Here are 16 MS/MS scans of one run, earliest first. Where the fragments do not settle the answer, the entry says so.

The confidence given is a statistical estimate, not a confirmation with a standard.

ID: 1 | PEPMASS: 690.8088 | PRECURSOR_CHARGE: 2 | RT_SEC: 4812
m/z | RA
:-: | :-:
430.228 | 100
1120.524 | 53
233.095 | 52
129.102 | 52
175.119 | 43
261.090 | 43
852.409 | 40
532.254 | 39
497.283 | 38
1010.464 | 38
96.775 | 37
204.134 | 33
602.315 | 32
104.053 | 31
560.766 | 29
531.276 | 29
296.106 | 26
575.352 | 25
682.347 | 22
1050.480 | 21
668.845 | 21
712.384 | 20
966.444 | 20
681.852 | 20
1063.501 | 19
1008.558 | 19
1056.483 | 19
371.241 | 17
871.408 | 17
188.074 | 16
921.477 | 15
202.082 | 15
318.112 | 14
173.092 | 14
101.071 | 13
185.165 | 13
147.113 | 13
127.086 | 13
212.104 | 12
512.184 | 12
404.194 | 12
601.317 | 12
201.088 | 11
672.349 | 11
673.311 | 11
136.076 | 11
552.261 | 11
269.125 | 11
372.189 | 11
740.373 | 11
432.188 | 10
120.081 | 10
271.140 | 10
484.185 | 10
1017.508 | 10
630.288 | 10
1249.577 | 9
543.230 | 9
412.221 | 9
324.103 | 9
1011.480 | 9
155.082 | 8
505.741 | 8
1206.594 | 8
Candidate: MEGPNYSATPEGK
Match confidence: almost certain
Error: +0.2 ppm; Cleavages seen: 10 of 12; Order not fixed by the main ion series: Y6-S7, P10-E11
Interpreted peaks:
  104.053 imm(M)
  127.086 internal GP-CO
  129.102 y1-H2O
  136.076 imm(Y)
  147.113 y1
  155.082 internal GP
  173.092 internal AT
  204.134 y2
  212.104 internal PN
  233.095 a2
  261.090 b2
  269.125 internal GPN
  318.112 b3
  412.221 y4-H2O
  430.228 y4
  432.188 internal GPNY
  512.184 b5-NH3
  531.276 y5
  532.254 y10(2+)
  560.766 y11(2+)
  602.315 y6
  852.409 y8
  966.444 y9
  1063.501 y10
  1120.524 y11
  1249.577 y12

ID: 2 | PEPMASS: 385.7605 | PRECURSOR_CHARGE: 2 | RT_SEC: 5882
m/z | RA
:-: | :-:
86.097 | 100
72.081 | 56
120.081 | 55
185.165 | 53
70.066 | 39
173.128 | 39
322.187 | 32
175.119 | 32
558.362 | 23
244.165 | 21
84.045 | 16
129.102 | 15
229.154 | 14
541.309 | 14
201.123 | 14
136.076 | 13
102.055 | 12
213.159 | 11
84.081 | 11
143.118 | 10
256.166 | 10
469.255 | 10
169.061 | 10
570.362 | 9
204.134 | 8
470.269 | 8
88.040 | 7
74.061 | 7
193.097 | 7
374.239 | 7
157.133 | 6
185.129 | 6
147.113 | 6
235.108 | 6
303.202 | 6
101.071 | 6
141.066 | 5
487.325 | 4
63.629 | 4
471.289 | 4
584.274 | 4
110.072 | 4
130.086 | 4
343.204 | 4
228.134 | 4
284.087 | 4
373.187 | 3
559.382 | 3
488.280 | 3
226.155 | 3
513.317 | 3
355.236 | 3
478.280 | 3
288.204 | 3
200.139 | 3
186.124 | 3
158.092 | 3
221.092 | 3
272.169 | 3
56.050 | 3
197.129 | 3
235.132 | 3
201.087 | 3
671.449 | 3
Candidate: VIAIAVGK
Match confidence: highly likely
Error: +0.4 ppm; Cleavages seen: 7 of 7; Order not fixed by the main ion series: none
Interpreted peaks:
  72.081 imm(V)
  84.081 imm(K-NH3)
  86.097 imm(L/I)
  129.102 y1-H2O
  130.086 y1-NH3
  147.113 y1
  185.165 a2
  186.124 y2-H2O
  204.134 y2
  213.159 b2
  228.134 internal AVG
  244.165 y5(2+)
  256.166 internal AIA
  303.202 y3
  355.236 internal AIAV
  374.239 y4
  487.325 y5
  558.362 y6
  671.449 y7

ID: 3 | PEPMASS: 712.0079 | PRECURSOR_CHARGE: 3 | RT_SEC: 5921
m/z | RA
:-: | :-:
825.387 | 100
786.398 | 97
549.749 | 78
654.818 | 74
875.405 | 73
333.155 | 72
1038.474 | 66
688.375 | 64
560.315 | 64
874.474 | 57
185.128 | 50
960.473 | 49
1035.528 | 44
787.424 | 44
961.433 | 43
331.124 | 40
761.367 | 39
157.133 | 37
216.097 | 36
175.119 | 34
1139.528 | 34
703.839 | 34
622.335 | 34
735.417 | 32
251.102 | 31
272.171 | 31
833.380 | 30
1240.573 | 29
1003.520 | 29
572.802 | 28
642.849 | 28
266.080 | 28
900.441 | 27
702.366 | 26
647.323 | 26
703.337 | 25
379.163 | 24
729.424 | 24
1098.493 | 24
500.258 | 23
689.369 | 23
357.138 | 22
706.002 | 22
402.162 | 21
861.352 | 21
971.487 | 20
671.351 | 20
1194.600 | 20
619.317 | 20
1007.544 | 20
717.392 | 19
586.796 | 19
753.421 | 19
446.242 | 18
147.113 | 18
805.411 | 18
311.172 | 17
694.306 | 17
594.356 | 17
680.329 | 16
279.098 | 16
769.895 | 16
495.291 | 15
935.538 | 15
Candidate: YRGVAYDPIHQDQEATGGR as its M+1 isotope
Match confidence: highly likely
Cleavages seen: 5 of 18; Order not fixed by the main ion series: Y1-D7, P8-I9, D12-G18
Interpreted peaks:
  175.119 y1
  216.097 internal TGG
  549.749 y10(2+)
  586.796 b10(2+)
  654.818 y12(2+)
  706.002 p-NH3(3+)
  825.387 b7
  833.380 y8
  961.433 y9
  1035.528 b9
  1098.493 y10

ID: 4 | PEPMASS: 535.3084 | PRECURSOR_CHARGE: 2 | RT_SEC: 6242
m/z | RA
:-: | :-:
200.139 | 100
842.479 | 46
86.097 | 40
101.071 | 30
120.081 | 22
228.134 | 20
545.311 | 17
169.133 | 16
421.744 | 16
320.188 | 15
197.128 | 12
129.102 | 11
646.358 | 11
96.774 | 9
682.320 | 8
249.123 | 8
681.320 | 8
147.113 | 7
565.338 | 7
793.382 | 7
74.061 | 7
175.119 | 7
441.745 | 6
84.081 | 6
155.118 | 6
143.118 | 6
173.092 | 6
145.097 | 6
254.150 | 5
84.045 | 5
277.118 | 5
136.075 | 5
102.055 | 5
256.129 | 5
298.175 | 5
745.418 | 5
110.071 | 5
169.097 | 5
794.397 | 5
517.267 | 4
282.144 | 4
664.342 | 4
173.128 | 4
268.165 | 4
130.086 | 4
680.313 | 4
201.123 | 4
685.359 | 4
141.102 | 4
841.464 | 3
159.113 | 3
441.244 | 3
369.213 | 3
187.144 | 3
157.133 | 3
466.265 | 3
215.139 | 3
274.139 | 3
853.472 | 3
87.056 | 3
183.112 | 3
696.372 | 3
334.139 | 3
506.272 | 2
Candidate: [+57.0215]-AVPVTPAVMK
Match confidence: more likely than not
Interpreted peaks:
  74.061 imm(T)
  84.081 imm(K-NH3)
  101.071 a1
  129.102 y1-H2O
  130.086 y1-NH3
  141.102 internal PA-CO
  147.113 y1
  169.097 internal PA
  169.133 internal VP-CO
  173.128 internal VT-CO
  183.112 internal VT-H2O
  197.128 internal VP
  200.139 a2
  201.123 internal VT
  228.134 b2
  268.165 internal PAV
  298.175 internal PVT
  369.213 internal VTPA
  421.744 y8(2+)
  466.265 internal PVTPA
  545.311 y5
  565.338 internal PVTPAV
  646.358 y6
  842.479 y8

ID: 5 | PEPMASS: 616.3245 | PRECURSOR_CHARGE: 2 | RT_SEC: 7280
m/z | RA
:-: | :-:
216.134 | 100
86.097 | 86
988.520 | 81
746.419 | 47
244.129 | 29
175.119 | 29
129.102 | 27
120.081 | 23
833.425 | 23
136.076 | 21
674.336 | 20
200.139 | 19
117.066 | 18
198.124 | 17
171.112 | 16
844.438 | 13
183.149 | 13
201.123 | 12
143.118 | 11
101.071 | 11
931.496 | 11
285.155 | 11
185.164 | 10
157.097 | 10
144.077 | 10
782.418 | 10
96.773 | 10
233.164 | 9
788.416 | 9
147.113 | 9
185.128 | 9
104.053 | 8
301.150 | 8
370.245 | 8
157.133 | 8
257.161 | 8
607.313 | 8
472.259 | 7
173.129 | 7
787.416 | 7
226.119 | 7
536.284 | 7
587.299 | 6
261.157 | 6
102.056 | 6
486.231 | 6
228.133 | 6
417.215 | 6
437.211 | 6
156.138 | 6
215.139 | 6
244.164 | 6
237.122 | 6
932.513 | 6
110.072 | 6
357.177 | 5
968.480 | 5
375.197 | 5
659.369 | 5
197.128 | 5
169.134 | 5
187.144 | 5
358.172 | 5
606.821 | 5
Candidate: [+57.0215]-SVGGQPIVFDR
Match confidence: more likely than not
Interpreted peaks:
  86.097 imm(L/I)
  101.071 imm(Q)
  117.066 a1
  120.081 imm(F)
  129.102 internal VG-CO
  157.097 internal VG
  175.119 y1
  216.134 a2
  226.119 b2-H2O
  244.129 b2
  301.150 b3
  358.172 b4
  437.211 y3
  486.231 b5
  536.284 y4
  607.313 p-H2O(2+)
  746.419 y6
  931.496 y8
  988.520 y9

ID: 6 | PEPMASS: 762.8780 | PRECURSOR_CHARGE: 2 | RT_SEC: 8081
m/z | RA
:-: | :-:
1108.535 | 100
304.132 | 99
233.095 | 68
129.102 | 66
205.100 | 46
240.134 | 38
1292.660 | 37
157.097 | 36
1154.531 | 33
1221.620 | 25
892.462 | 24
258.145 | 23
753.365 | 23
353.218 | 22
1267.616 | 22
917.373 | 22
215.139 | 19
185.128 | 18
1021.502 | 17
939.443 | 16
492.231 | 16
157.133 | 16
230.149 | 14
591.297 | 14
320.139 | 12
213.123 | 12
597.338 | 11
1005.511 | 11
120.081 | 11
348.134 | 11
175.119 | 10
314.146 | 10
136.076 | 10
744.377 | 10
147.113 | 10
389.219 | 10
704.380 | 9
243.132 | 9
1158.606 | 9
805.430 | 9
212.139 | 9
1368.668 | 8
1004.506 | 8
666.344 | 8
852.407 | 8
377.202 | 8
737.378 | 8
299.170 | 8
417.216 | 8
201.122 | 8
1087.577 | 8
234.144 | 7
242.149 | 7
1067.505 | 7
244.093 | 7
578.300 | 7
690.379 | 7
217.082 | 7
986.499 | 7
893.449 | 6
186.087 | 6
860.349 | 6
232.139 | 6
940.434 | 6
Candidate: TMAISESTLVDTEK
Match confidence: almost certain
Error: +1.7 ppm; Cleavages seen: 11 of 13; Order not fixed by the main ion series: T1-M2, T12-E13
Interpreted peaks:
  129.102 y1-H2O
  147.113 y1
  157.133 internal AI-CO
  185.128 internal AI
  201.122 internal IS
  205.100 a2
  215.139 internal TL
  217.082 internal SE
  233.095 b2
  258.145 y2-H2O
  304.132 b3
  377.202 y3
  389.219 a4
  417.216 b4
  492.231 y4
  591.297 y5
  704.380 y6
  805.430 y7
  892.462 y8
  1021.502 y9
  1108.535 y10
  1221.620 y11
  1292.660 y12

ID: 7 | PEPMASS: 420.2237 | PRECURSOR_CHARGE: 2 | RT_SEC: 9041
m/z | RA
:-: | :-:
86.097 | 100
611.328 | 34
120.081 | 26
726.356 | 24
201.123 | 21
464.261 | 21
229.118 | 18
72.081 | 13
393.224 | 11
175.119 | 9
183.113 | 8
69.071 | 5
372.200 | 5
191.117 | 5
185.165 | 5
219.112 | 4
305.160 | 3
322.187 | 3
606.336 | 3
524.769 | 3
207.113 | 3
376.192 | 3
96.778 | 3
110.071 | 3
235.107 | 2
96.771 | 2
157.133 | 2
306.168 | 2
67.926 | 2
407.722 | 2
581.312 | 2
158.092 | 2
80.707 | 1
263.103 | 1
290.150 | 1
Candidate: IDFAAFR
Match confidence: almost certain
Error: -1.1 ppm; Cleavages seen: 6 of 6; Order not fixed by the main ion series: none
Interpreted peaks:
  86.097 imm(L/I)
  120.081 imm(F)
  158.092 y1-NH3
  175.119 y1
  191.117 internal FA-CO
  201.123 a2
  219.112 internal FA
  229.118 b2
  235.107 internal DF-CO
  263.103 internal DF
  290.150 internal FAA
  305.160 y2-NH3
  306.168 y5(2+)
  322.187 y2
  393.224 y3
  464.261 y4
  611.328 y5
  726.356 y6

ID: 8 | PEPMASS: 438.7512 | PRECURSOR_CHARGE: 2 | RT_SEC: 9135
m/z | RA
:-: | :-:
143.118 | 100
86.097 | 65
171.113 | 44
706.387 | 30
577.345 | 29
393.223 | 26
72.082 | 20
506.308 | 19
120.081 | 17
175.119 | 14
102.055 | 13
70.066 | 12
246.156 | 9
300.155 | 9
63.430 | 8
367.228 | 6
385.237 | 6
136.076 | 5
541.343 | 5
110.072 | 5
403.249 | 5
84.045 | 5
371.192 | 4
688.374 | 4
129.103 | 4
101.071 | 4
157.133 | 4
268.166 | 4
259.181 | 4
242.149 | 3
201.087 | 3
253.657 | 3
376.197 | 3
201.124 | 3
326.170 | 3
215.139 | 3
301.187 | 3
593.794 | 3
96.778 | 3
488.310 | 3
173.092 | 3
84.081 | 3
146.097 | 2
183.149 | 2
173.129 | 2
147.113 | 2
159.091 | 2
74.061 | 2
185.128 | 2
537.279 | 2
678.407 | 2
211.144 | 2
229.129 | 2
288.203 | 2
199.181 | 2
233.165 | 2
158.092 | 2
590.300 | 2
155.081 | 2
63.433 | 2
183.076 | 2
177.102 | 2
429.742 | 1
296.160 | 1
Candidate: GLEAIFAR
Match confidence: almost certain
Error: +1.5 ppm; Cleavages seen: 6 of 7; Order not fixed by the main ion series: G1-L2
Interpreted peaks:
  84.045 imm(E-H2O)
  86.097 imm(L/I)
  102.055 imm(E)
  120.081 imm(F)
  143.118 a2
  157.133 internal AI-CO
  158.092 y1-NH3
  171.113 b2
  173.092 internal EA-CO
  175.119 y1
  183.076 internal EA-H2O
  185.128 internal AI
  201.087 internal EA
  229.129 y2-NH3
  246.156 y2
  253.657 y4(2+)
  300.155 b3
  371.192 b4
  376.197 y3-NH3
  393.223 y3
  429.742 p-H2O(2+)
  506.308 y4
  577.345 y5
  688.374 y6-H2O
  706.387 y6

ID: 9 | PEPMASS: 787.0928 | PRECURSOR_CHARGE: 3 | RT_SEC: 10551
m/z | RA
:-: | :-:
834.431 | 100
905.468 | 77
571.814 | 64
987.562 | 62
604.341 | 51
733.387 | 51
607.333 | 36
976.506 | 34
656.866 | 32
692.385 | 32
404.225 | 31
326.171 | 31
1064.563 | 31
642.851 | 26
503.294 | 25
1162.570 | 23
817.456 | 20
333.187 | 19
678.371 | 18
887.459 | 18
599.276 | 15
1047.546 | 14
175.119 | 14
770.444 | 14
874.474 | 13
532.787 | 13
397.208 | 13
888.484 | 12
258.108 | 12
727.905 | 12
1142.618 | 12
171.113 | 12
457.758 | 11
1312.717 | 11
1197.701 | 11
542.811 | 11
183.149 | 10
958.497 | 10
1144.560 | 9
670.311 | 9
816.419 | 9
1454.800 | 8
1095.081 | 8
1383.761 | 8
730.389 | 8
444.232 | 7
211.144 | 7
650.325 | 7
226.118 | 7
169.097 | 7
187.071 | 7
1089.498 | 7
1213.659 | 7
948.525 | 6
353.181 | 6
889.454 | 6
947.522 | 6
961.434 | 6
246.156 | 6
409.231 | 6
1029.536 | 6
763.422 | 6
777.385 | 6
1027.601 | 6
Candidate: VAPALLHGDLPIDAAATETVASAR
Match confidence: almost certain
Error: +1.0 ppm; Cleavages seen: 16 of 23; Order not fixed by the main ion series: V1-A2, P3-D9
Interpreted peaks:
  169.097 internal AP
  171.113 b2
  175.119 y1
  183.149 internal LP-CO
  187.071 internal DA
  211.144 internal LP
  246.156 y2
  258.108 internal DAA
  326.171 internal DLP
  333.187 y3
  397.208 internal PIDA
  404.225 y4
  444.232 y9-H2O(2+)
  503.294 y5
  542.811 b11(2+)
  604.341 y6
  656.866 b13(2+)
  692.385 b14(2+)
  727.905 b15(2+)
  730.389 y22(3+)
  733.387 y7
  763.422 b16(2+)
  816.419 y8-H2O
  834.431 y8
  874.474 b9
  887.459 y9-H2O
  905.468 y9
  958.497 y10-H2O
  976.506 y10
  987.562 b10
  1029.536 y11-H2O
  1047.546 y11
  1095.081 y22(2+)
  1144.560 y12-H2O
  1162.570 y12
  1197.701 b12
  1312.717 b13
  1383.761 b14
  1454.800 b15

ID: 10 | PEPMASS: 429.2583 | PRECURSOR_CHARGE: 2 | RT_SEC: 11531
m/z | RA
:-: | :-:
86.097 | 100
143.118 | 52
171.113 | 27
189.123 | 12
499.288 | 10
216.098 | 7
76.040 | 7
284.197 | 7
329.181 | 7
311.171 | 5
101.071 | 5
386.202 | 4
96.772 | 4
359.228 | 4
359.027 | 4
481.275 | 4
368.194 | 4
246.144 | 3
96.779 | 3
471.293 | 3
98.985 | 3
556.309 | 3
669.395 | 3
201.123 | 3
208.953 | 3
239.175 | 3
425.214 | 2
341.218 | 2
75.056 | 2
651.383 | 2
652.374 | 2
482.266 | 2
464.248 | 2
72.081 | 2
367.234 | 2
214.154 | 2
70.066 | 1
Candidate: GILSQIGLG
Match confidence: almost certain
Error: +0.3 ppm; Cleavages seen: 6 of 8; Order not fixed by the main ion series: G1-I2, S4-Q5
Interpreted peaks:
  76.040 y1
  86.097 imm(L/I)
  101.071 imm(Q)
  143.118 a2
  171.113 b2
  189.123 y2
  201.123 internal LS
  216.098 internal SQ
  246.144 y3
  284.197 b3
  311.171 internal LSQ-H2O
  329.181 internal LSQ
  341.218 y4-H2O
  359.228 y4
  386.202 internal SQIG
  471.293 a5
  481.275 b5-H2O
  482.266 b5-NH3
  499.288 b5
  556.309 y6-H2O
  651.383 b7-H2O
  669.395 b7

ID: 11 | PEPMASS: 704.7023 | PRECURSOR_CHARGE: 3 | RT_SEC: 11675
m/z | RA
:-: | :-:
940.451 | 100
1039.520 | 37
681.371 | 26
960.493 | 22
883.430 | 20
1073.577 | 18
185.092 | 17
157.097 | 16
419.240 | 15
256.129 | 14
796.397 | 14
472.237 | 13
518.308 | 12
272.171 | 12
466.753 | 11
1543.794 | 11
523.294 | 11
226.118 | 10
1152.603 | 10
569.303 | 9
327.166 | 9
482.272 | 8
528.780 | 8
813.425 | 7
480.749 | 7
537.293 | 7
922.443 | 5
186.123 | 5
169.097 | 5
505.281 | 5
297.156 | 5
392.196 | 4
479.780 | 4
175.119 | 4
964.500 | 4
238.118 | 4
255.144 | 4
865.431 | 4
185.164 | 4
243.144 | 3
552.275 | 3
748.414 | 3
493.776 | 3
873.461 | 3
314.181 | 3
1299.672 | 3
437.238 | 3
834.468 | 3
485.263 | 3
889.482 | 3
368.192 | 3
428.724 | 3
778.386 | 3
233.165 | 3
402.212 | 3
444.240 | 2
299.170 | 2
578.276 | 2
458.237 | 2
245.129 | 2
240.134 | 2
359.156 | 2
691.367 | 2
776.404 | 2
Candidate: SPAAGK[+57.0215]PFFLVGSDYVFPR
Match confidence: more likely than not
Interpreted peaks:
  157.097 a2
  169.097 internal PA
  175.119 y1
  185.092 b2
  238.118 b3-H2O
  240.134 internal PAA
  243.144 internal GK[+57.0215]
  245.129 internal PF
  255.144 y2-NH3
  256.129 b3
  272.171 y2
  297.156 internal PAAG
  299.170 a4
  314.181 internal AGK[+57.0215]
  327.166 b4
  359.156 internal VGSD
  392.196 internal PFF
  402.212 y3-NH3
  419.240 y3
  472.237 b9-NH3(2+)
  480.749 b9(2+)
  482.272 internal PAAGK[+57.0215]
  505.281 internal PFFL
  518.308 y4
  528.780 b10-NH3(2+)
  537.293 b10(2+)
  552.275 b6-NH3
  569.303 b6
  681.371 y5
  778.386 y6-H2O
  796.397 y6
  813.425 b8
  883.430 y7
  922.443 y8-H2O
  940.451 y8
  960.493 b9
  964.500 y17(2+)
  1039.520 y9
  1073.577 b10
  1152.603 y10
  1299.672 y11
  1543.794 y13

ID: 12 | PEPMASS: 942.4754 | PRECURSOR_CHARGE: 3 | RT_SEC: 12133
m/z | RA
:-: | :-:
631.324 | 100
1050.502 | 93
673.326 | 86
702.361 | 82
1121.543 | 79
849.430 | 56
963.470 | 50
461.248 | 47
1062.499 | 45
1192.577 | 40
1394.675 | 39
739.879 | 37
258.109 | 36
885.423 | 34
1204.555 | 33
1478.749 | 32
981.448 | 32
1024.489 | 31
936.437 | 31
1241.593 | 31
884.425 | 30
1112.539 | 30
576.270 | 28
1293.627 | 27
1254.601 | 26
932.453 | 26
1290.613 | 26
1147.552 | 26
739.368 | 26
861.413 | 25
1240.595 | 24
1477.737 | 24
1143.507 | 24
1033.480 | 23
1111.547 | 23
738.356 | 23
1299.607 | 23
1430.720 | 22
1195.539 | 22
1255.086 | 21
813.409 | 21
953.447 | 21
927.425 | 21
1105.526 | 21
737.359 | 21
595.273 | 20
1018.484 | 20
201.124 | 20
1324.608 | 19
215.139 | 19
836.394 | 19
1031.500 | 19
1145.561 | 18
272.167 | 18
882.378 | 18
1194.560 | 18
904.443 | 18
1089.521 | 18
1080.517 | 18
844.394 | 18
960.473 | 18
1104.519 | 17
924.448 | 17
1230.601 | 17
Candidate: LYKNDGVNNADLITTAASNFAPDMIR as its M+1 isotope
Match confidence: almost certain
Cleavages seen: 13 of 25; Order not fixed by the main ion series: L1-N8, P22-R26
Interpreted peaks:
  215.139 internal IT
  631.324 y5
  673.326 b6-H2O
  702.361 y6
  849.430 y7
  904.443 b8
  963.470 y8
  1018.484 b9
  1033.480 y9-NH3
  1050.502 y9
  1089.521 b10
  1104.519 y10-NH3
  1105.526 y10-NH3 13C
  1121.543 y10
  1192.577 y11
  1194.560 b23-H2O(2+)
  1204.555 b11
  1293.627 y12
  1394.675 y13
  1430.720 b13

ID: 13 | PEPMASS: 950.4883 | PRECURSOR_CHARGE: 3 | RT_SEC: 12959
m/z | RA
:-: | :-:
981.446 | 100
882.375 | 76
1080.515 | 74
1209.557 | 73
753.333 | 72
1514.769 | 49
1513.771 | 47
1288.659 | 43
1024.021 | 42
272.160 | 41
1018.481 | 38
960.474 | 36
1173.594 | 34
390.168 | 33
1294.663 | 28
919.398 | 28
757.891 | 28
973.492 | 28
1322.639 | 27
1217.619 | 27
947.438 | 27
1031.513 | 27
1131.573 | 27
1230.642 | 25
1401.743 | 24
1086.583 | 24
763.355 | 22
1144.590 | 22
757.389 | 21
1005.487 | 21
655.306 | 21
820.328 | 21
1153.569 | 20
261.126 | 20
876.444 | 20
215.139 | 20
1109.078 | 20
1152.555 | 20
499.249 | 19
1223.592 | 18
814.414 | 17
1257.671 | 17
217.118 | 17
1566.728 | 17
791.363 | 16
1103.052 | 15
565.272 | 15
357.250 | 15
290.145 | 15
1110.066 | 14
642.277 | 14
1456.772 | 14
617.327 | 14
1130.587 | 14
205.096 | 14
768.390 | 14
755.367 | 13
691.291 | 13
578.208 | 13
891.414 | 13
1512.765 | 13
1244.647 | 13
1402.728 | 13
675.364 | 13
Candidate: IM[+15.9949]EIEGLPDLKLEQAFELTDATAER as its M+1 isotope
Match confidence: highly likely
Cleavages seen: 10 of 24; Order not fixed by the main ion series: I1-M2, G6-L7, P8-Q14, T19-R25
Interpreted peaks:
  261.126 b2
  390.168 b3
  763.355 y7
  876.444 y8
  1005.487 y9
  1024.021 y18(2+)
  1109.078 y20(2+)
  1152.555 y10
  1173.594 y21(2+)
  1223.592 y11
  1294.663 y23(2+)

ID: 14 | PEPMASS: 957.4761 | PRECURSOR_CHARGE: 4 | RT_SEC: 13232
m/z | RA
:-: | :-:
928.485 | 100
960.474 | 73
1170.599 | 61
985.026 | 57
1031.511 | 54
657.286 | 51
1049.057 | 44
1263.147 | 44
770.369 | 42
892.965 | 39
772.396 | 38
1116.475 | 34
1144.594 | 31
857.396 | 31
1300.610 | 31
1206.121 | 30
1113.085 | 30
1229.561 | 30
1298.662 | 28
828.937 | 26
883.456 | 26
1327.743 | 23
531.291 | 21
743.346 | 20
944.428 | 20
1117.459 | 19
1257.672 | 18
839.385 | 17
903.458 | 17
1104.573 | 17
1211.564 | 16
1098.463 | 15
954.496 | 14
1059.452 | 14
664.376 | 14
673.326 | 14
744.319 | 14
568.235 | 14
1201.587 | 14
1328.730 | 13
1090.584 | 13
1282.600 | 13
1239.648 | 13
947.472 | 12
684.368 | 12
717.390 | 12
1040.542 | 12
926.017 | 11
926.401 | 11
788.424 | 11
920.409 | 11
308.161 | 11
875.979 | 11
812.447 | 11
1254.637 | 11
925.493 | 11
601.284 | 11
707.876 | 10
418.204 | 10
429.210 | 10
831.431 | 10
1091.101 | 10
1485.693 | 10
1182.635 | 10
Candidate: EEAEREISN[+0.9840]GIANADQQLAQLEQEGQTVVDQVRR as its M+2 isotope
Match confidence: highly likely
Cleavages seen: 17 of 33; Order not fixed by the main ion series: E1-E6, Q23-R34
Interpreted peaks:
  429.210 b7(2+)
  707.876 y12(2+)
  743.346 b14(2+)
  744.319 b6
  772.396 y13(2+)
  828.937 y14(2+)
  839.385 b7-H2O
  857.396 b7
  892.965 y15(2+)
  920.409 b17-NH3(2+)
  928.485 y16(2+)
  944.428 b8
  985.026 y17(2+)
  1040.542 y18-NH3(2+)
  1049.057 y18(2+)
  1059.452 b9
  1098.463 b10-H2O
  1104.573 y19-NH3(2+)
  1113.085 y19(2+)
  1116.475 b10
  1170.599 y20(2+)
  1206.121 y21(2+)
  1211.564 b11-H2O
  1229.561 b11
  1254.637 y22-NH3(2+)
  1263.147 y22(2+)
  1282.600 b12-H2O
  1298.662 y23(2+)
  1300.610 b12
  1485.693 b14

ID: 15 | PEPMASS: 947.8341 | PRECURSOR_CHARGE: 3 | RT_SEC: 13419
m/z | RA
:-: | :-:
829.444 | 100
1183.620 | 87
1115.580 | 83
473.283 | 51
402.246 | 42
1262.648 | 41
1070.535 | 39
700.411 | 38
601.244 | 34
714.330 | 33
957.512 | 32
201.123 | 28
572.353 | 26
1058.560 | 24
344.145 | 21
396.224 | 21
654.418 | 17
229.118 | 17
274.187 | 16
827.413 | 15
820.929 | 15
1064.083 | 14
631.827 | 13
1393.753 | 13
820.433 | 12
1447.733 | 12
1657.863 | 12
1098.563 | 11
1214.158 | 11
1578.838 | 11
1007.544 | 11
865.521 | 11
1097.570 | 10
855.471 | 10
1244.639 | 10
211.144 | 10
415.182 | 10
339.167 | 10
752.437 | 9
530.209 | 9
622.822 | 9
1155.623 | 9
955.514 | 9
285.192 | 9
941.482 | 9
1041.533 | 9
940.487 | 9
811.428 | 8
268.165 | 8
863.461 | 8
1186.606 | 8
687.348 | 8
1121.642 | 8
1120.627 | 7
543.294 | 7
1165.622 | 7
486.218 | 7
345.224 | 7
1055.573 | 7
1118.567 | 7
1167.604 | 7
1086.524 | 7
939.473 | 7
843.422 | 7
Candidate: DLDADAILKDIPLGQFGTQEQVAGAVR as its M+1 isotope
Match confidence: almost certain
Cleavages seen: 21 of 26; Order not fixed by the main ion series: D1-L2, P12-L13, G14-Q15, Q19-E20, V26-R27
Interpreted peaks:
  201.123 a2
  211.144 internal IP
  229.118 b2
  268.165 internal PLG
  274.187 y2
  344.145 b3
  345.224 y3
  396.224 internal PLGQ
  402.246 y4
  415.182 b4
  473.283 y5
  530.209 b5
  543.294 internal PLGQF
  572.353 y6
  601.244 b6
  622.822 y12-H2O(2+)
  631.827 y12(2+)
  687.348 y13-NH3(2+)
  700.411 y7
  714.330 b7
  820.433 y16-H2O(2+)
  820.929 y16-NH3(2+)
  827.413 b8
  863.461 b16(2+)
  940.487 y9-NH3
  941.482 y9-NH3 13C
  955.514 b9
  957.512 y9
  1007.544 y19(2+)
  1041.533 y10-NH3
  1055.573 y20-NH3(2+)
  1058.560 y10
  1064.083 y20(2+)
  1070.535 b10
  1097.570 y11-H2O
  1098.563 y11-NH3
  1115.580 y11
  1120.627 y21(2+)
  1155.623 a11
  1183.620 b11
  1244.639 y12-H2O
  1262.648 y12
  1393.753 b13
  1447.733 y14
  1578.838 b15
  1657.863 y16

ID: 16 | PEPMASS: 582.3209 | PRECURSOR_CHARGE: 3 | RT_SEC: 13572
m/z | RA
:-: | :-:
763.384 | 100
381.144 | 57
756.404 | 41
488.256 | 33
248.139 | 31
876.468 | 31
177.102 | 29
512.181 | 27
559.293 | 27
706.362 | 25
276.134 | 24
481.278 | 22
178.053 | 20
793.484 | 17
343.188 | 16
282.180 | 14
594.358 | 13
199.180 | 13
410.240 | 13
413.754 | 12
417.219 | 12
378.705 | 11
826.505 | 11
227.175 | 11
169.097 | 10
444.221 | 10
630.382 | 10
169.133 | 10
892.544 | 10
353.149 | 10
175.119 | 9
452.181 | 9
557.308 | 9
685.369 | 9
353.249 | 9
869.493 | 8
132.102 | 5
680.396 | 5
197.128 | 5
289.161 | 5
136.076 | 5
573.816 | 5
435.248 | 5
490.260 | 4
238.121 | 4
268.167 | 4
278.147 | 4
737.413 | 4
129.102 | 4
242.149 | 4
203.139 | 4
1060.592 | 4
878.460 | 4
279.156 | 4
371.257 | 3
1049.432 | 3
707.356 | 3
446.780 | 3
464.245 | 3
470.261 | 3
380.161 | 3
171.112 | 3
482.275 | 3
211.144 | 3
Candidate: [+57.0215]-FAPALQALLGFAAQGGR
Match confidence: more likely than not
Interpreted peaks:
  169.097 internal AP
  171.112 internal LG
  175.119 y1
  177.102 a1
  199.180 internal LL-CO
  227.175 internal LL
  242.149 internal LQ
  248.139 a2
  276.134 b2
  282.180 internal PAL
  289.161 y3
  410.240 internal PALQ
  417.219 y4
  444.221 b4
  481.278 internal PALQA
  488.256 y5
  557.308 b5
  559.293 y6
  594.358 internal PALQAL
  685.369 b6
  706.362 y7
  756.404 b7
  763.384 y8
  869.493 b8
  876.468 y9
  1060.592 y11

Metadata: Sample conditions: organism: Synechococcus; treatment: cyanophage infection. Protein cleavage by trypsin. Precursors were fragmented using HCD; instrument: Q Exactive.